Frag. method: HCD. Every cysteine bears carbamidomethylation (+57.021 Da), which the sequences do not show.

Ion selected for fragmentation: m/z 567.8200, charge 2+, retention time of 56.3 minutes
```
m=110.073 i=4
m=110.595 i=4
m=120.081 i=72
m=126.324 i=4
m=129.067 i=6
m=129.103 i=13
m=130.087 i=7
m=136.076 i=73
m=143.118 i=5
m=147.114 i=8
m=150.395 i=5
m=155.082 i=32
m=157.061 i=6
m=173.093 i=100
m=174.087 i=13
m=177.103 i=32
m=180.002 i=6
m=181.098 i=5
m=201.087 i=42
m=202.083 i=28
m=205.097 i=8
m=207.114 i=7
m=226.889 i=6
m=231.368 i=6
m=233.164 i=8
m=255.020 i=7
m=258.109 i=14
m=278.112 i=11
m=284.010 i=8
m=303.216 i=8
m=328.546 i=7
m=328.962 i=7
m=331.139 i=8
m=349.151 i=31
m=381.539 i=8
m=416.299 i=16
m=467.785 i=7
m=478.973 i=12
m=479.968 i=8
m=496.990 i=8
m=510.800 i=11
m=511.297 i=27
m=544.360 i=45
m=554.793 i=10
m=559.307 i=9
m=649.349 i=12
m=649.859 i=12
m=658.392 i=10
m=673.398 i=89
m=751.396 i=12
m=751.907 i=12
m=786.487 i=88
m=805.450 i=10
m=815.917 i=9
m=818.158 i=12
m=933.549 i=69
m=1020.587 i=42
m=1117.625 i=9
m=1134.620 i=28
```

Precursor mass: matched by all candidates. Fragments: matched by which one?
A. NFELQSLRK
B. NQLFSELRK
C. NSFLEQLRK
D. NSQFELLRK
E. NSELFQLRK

It is C, NSFLEQLRK. Matched b and y fragment ions: 5 for A, 5 for B, 11 for C, 7 for D and 8 for E.

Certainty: 0.99
Assignments: imm F = 120.081, y1-H2O = 129.103, y1-NH3 = 130.087, y1 = 147.114, a2 = 174.087, b2 = 202.083, internal-EQ = 258.109, y2 = 303.216, b3-H2O = 331.139, b3 = 349.151, y3 = 416.299, y8^2 = 510.800, y4 = 544.360, p-NH3^2 = 559.307, y5 = 673.398, y6 = 786.487, y7 = 933.549, y8 = 1020.587